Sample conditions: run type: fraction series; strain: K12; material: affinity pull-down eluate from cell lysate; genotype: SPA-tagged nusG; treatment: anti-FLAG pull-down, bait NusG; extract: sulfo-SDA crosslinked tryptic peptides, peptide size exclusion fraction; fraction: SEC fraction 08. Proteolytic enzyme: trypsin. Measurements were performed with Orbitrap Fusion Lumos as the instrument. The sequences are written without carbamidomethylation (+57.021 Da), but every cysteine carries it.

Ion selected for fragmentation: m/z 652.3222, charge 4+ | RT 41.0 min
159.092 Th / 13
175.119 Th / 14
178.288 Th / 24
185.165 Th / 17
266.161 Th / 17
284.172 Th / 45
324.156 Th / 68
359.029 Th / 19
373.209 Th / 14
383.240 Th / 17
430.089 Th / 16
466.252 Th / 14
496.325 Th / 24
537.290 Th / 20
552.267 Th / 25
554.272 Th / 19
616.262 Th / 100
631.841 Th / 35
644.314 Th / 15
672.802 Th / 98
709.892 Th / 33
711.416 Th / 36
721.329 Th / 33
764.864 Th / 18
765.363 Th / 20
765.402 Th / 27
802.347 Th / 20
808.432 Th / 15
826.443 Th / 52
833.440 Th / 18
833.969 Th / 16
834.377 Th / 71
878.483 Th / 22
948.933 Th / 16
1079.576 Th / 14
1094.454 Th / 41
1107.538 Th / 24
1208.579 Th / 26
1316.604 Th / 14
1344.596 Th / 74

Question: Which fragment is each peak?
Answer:
- y2 +HK, 284.172
- y3 +V, 383.240
- y4 +L, 496.325
- y6 +SQ, 711.416
- y7 +D, 826.443
- y11 2+, 631.841
- b6, 802.347
- b8 +YE, 1094.454
- b10 +HL, 1344.596
- b10 2+, 672.802
- b11 2+ +P, 721.329
- b13 2+ +PE, 834.377
- y2-H2O, 266.161
- y7-H2O, 808.432
- a10, 1316.604
- int(PPE), 324.156
- int(PPEID), 552.267
- imm W, 159.092

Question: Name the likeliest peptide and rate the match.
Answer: {"RNDTEWYEHLPPEIDSQLVHK": "99%"}